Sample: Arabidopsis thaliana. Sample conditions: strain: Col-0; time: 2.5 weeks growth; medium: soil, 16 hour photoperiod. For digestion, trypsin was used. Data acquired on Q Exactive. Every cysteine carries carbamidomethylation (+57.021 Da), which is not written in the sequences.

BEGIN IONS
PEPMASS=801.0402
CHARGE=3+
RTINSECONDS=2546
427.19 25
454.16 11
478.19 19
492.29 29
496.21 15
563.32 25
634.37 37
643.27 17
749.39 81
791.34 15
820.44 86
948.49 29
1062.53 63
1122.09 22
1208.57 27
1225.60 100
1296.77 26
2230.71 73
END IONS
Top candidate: [-17.0265]-QDISSFEGSEIYNQADAAGFIR
Conf.: probable, 90%
PTMs: cyclisation to pyroglutamate on the N-terminus; Elemental formula: C105H153N27O38; Calculated mass: 2400.0870 Da; Matched intensity: 73%; Backbone bonds with an ion: 8 of 21; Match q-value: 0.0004
What each peak is:
492.29  y4
496.21  b5-H2O
563.32  y5
634.37  y6
643.27  b6-H2O
749.39  y7
820.44  y8
948.49  y9
1062.53  y10
1208.57  y11-NH3
1225.60  y11